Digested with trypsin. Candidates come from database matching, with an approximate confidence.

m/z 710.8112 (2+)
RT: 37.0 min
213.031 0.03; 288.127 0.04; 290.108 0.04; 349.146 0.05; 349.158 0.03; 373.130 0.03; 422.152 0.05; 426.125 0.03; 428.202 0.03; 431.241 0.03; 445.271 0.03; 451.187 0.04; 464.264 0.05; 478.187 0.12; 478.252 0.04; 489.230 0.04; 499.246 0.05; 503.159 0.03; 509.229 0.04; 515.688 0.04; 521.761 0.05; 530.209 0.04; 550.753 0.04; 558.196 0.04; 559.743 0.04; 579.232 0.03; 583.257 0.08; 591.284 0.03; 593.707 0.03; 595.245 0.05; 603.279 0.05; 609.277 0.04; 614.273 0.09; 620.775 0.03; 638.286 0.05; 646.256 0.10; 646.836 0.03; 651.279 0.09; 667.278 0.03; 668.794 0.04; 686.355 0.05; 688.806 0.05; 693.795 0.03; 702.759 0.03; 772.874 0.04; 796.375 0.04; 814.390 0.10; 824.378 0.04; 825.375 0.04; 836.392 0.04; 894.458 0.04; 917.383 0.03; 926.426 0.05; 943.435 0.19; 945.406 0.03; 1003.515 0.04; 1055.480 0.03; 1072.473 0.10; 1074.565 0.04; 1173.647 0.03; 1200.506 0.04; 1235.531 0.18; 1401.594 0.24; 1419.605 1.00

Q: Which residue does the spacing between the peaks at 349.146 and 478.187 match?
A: The match is glutamate (E): gap 129.041, residue mass 129.043.

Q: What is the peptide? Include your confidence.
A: NAYEESLDHLET
Assignment confidence: very strong, 99%
Other contenders: n/a

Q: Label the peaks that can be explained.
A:
mz,ion
349.146,b(3)
422.152,internal-YEE
478.187,b(4)
499.246,y(4)
530.209,b(9)++
614.273,y(5)
651.279,b(11)++
796.375,y(7)-H2O
814.390,y(7)
943.435,y(8)
1072.473,y(9)
1235.531,y(10)

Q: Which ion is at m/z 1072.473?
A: You are looking at y(9) at m/z 1072.473, which corresponds to the last 9 residues (EESLDHLET), charge 1+.

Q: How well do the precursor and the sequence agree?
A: Calc. m/z 710.8150, error -5.3 ppm.